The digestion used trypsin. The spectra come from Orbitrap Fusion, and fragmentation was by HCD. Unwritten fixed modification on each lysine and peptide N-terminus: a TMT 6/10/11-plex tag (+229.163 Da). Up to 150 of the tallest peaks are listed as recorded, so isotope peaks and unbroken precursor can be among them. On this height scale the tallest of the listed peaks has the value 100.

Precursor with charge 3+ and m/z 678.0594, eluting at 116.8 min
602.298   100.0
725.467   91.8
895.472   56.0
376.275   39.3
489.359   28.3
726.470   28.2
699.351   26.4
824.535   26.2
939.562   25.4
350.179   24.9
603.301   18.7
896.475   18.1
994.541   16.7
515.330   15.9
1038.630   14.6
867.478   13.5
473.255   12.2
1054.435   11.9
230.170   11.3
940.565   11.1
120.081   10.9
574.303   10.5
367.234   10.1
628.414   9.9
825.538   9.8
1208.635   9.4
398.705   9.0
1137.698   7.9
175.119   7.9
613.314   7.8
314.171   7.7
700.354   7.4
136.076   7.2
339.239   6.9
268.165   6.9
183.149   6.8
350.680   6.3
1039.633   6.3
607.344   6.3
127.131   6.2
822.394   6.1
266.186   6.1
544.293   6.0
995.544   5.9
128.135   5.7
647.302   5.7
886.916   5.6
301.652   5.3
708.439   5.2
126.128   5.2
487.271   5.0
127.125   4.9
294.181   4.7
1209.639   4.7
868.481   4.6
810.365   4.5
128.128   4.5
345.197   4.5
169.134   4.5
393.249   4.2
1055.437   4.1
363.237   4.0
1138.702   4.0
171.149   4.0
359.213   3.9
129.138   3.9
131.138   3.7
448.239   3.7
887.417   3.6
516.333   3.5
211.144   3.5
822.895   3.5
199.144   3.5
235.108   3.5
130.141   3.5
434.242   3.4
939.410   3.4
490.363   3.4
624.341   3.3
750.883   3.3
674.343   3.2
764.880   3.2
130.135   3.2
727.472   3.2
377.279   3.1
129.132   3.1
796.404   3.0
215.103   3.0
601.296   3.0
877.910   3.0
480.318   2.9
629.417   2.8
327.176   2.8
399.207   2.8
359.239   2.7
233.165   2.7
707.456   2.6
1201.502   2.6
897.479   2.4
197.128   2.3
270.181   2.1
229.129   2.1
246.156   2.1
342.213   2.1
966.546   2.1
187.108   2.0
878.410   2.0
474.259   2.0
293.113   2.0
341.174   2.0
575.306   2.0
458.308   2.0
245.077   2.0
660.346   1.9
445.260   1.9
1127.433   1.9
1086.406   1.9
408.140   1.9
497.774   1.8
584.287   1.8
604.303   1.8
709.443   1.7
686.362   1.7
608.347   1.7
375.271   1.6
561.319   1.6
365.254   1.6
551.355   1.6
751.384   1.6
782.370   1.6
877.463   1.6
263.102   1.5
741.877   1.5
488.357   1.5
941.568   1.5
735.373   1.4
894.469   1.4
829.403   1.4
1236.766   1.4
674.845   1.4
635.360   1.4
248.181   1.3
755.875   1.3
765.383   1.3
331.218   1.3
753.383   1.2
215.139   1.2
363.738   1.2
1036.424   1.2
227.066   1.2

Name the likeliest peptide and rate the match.
DQEPPVVVDVPLGVIAR
Certainty: high

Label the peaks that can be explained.
126.13 [tag reporter], 127.13 [tag reporter], 127.13 [tag reporter], 128.13 [tag reporter], 128.14 [tag reporter], 129.13 [tag reporter], 129.14 [tag reporter], 130.14 [tag reporter], 130.14 [tag reporter], 131.14 [tag reporter], 169.13 [internal PV-CO], 171.15 [internal VV-CO], 175.12 [y1], 183.15 [internal PL-CO], 187.11 [internal VD-CO], 197.13 [internal PV], 199.14 [internal VV], 211.14 [internal PL], 215.10 [internal VD], 229.13 [y2-NH3], 230.17 [intact tag], 246.16 [y2], 268.17 [internal PLG], 270.18 [internal LGV], 294.18 [internal PPV], 314.17 [internal VVD], 342.21 [y3-NH3], 345.20 [b1], 359.24 [y3], 363.24 [y7++], 363.74 [y7++ isotope], 367.23 [internal VPLG], 393.25 [internal PPVV], 445.26 [a2], 458.31 [y4], 473.26 [b2], 474.26 [b2 isotope], 480.32 [internal PLGVI], 515.33 [y5], 516.33 [y5 isotope], 551.36 [internal PLGVIA], 574.30 [a3], 575.31 [a3 isotope], 584.29 [b3-H2O], 602.30 [b3], 603.30 [b3 isotope], 604.30 [b3 2nd isotope], 607.34 [internal PPVVVD], 608.35 [internal PPVVVD isotope], 628.41 [y6], 629.42 [y6 isotope], 699.35 [b4], 700.35 [b4 isotope], 708.44 [y7-NH3], 709.44 [y7-NH3 isotope], 725.47 [y7], 726.47 [y7 isotope], 727.47 [y7 2nd isotope], 796.40 [b5], 824.54 [y8], 825.54 [y8 isotope], 867.48 [a6], 868.48 [a6 isotope], 877.46 [b6-H2O], 895.47 [b6], 896.48 [b6 isotope], 897.48 [b6 2nd isotope], 939.56 [y9], 940.57 [y9 isotope], 941.57 [y9 2nd isotope], 966.55 [a7], 994.54 [b7], 995.54 [b7 isotope], 1038.63 [y10], 1039.63 [y10 isotope], 1137.70 [y11], 1138.70 [y11 isotope], 1208.64 [b9], 1209.64 [b9 isotope], 1236.77 [y12]

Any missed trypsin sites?
Zero missed sites.

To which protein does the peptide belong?
phosphatidylinositol-3,5-bisphosphate 3-phosphatase (mtm, Q9VMI9), residues 92 to 108.

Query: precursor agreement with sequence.
The theoretical m/z is 678.0595, which gives an error of -0.2 ppm.